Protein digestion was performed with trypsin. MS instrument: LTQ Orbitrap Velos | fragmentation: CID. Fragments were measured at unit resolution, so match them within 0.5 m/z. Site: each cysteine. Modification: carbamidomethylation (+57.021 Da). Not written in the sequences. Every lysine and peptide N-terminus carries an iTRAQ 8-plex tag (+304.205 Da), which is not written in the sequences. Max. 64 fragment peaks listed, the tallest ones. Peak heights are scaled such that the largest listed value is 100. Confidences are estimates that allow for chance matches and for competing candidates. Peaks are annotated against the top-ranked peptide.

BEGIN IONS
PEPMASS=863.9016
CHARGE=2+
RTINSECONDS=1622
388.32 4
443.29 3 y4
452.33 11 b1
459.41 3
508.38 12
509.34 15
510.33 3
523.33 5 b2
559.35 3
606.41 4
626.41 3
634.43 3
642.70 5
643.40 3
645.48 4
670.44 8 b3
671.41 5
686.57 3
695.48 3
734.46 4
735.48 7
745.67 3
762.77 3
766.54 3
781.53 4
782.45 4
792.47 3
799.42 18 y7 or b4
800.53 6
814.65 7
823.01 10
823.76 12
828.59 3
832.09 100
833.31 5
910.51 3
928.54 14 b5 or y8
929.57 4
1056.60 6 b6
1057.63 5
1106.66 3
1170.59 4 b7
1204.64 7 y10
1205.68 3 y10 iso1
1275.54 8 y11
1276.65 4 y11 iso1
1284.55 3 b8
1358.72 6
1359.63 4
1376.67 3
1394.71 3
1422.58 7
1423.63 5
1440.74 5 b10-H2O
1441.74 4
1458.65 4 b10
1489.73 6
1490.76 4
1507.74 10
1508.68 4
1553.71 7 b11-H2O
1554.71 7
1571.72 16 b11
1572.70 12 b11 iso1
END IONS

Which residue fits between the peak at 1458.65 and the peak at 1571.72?
Observed 113.07, residue mass 113.08, matched to leucine or isoleucine (L/I).

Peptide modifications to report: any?
Yes, it carries oxidation on M1.

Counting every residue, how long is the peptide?
12 amino acid residues.

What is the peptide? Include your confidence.
M(ox)AFEEQNNSSLH
Match confidence: 99%
Other contenders: -

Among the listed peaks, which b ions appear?
b1, b2, b3, b6, b7, b8, b10 and b11.

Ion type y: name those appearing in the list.
y4, y10 and y11.

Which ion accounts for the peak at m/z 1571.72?
The peak at m/z 1571.72 is the ion b11, which here means the first 11 residues (MAFEEQNNSSL), charge 1+.